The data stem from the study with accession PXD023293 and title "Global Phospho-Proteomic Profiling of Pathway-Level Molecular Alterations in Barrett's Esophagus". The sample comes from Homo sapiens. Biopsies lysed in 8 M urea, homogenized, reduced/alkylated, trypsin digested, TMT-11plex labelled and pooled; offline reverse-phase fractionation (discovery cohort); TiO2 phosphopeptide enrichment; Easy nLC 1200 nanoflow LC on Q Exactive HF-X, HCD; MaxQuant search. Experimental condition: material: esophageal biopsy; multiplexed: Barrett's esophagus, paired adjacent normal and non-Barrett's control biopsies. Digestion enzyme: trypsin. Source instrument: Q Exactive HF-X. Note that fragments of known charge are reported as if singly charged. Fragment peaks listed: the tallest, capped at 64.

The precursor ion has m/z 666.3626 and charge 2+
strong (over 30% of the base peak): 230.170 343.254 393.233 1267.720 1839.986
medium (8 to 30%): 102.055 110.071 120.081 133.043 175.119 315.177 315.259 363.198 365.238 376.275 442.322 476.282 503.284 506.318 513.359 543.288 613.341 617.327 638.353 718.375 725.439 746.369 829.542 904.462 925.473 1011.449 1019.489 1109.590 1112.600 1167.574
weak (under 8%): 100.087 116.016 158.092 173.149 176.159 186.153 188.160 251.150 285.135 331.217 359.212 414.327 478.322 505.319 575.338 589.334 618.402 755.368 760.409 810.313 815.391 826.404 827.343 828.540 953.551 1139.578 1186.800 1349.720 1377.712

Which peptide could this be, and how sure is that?
* (+229.16)-LVAPDVEGM(+15.99)R [99%]

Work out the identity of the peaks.
imm. E = 102.055; y1-NH3 = 158.092; y1 = 175.119; cleaved tag = 230.170; y3-CH4SO = 315.177; a1 = 315.259; b1 = 343.254; a2 = 414.327; b2 = 442.322; b3 = 513.359; y5-CH4SO = 543.288; b5 = 725.439; y7-CH4SO = 755.368; y8-CH4SO = 826.404; y9-CH4SO = 925.473; b7 = 953.551